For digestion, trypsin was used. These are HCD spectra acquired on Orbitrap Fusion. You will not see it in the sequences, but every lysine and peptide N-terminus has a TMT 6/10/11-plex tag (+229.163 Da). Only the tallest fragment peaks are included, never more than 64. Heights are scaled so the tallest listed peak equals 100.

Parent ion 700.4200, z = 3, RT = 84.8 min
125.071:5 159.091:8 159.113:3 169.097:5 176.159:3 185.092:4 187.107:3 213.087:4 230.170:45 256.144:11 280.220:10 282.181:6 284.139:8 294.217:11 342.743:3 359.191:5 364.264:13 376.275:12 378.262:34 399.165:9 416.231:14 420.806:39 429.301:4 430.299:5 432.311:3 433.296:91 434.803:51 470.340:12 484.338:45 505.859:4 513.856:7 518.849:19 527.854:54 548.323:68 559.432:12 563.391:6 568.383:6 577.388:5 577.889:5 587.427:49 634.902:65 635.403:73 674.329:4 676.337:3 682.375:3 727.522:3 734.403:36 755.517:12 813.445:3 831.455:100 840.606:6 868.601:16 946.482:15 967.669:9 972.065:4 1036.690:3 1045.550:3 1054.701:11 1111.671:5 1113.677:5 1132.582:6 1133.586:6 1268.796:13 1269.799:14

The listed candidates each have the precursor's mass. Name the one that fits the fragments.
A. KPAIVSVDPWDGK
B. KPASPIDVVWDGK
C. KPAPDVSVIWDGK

A fits best. Looking at matched b and y ions, we get 23 for A, 9 for B and 9 for C.

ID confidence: very strong
Fragment ions:
y5 831.455
y2 433.296
b8²⁺ 13C 635.403
y3 548.323
b8²⁺ 634.902
b6²⁺ 527.854
b4²⁺ 434.803
b1 587.427
intact tag 230.170
b5²⁺ 484.338
y4 734.403
b3²⁺ 378.262
b6-H2O²⁺ 518.849
b4 868.601
y6 946.482
b8 13C 1269.799
y5²⁺ 416.231
b8 1268.796
y1 376.275
b3 755.517
a1 559.432
b1²⁺ 294.217
internal PW-CO 256.144
b6 1054.701
b5 967.669
internal DPW 399.165
immonium W 159.091
internal PW 284.139
y8 13C 1133.586
y8 1132.582
b7-H2O²⁺ 568.383
internal PAI 282.181
a4 840.606
b7²⁺ 13C 577.889
y4-NH3²⁺ 359.191
internal PA 169.097
b7²⁺ 577.388
internal DP-CO 185.092
internal DP 213.087
internal VS 187.107
a3 727.522
y5-H2O 813.445
b6-H2O 1036.690
internal VS-CO 159.113
y7 1045.550
b2²⁺ 342.743